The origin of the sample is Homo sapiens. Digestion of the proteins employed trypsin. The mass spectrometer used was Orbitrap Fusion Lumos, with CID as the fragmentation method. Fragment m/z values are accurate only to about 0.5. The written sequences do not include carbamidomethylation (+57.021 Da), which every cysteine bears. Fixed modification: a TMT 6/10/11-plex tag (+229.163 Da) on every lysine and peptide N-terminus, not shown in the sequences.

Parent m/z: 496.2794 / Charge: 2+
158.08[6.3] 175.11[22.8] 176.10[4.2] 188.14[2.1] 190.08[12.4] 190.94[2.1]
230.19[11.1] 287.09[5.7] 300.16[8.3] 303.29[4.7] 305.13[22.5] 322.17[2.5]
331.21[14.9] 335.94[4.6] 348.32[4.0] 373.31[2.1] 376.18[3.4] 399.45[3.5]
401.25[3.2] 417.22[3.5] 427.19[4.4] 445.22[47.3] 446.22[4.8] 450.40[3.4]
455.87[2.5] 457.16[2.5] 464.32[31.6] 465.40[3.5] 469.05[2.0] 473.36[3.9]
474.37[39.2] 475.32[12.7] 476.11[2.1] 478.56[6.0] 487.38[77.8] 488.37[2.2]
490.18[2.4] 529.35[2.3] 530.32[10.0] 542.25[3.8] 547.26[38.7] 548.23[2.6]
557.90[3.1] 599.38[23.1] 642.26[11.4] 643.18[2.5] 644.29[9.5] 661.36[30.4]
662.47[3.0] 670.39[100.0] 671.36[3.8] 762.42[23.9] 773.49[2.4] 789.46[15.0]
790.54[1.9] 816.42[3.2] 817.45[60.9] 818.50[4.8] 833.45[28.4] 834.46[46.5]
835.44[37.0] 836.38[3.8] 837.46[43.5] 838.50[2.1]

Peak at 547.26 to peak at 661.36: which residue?
The match is asparagine (N): gap 114.10, residue mass 114.04.

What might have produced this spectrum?
1. TNPGAFR, confident

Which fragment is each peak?
m/z 158.08: y1-NH3
m/z 175.11: y1
m/z 303.29: a1
m/z 305.13: y2-NH3
m/z 322.17: y2
m/z 331.21: b1
m/z 376.18: y3-NH3
m/z 417.22: a2
m/z 427.19: b2-H2O
m/z 445.22: b2
m/z 446.22: b2+i
m/z 450.40: y4
m/z 487.38: precursor-H2O²⁺
m/z 530.32: y5-NH3
m/z 542.25: b3
m/z 547.26: y5
m/z 548.23: y5+i
m/z 599.38: b4
m/z 644.29: y6-NH3
m/z 661.36: y6
m/z 662.47: y6+i
m/z 670.39: b5
m/z 671.36: b5+i
m/z 789.46: a6
m/z 817.45: b6
m/z 818.50: b6+i

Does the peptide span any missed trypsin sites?
Missed cleavages: none.